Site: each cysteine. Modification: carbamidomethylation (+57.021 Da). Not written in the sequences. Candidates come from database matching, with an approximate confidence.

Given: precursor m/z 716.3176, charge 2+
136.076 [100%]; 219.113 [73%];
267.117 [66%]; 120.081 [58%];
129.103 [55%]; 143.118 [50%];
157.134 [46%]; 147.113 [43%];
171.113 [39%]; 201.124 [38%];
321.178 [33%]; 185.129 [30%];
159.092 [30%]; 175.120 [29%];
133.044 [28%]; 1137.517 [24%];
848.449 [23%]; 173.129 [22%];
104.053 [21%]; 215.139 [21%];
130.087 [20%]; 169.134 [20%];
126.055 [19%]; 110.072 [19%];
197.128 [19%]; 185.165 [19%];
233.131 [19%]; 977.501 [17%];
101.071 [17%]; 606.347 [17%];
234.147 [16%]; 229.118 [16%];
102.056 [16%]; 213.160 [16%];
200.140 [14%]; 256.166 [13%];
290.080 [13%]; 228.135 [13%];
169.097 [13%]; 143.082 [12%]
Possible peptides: {"YMCENQATISSK": 0.99}
Elemental formula: C58H94N16O22S2
Theoretical neutral mass: 1430.6170 Da
Precursor mass error: +2.5 ppm
Observed mass: 1430.621 Da
Assignments: 147.113 y(1), 234.147 y(2), 321.178 y(3), 606.347 y(6), 848.449 y(8), 977.501 y(9), 1137.517 y(10), 129.103 y(1)-H2O, 130.087 y(1)-NH3, 267.117 a(2), 101.071 immonium Q, 102.056 immonium E, 104.053 immonium M, 133.044 immonium C(cam), 136.076 immonium Y

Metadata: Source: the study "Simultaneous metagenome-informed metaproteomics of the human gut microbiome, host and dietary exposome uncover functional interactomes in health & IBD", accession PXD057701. Species listed for the study: Homo sapiens and Mus musculus. Digested with trypsin. Fragmentation used: HCD.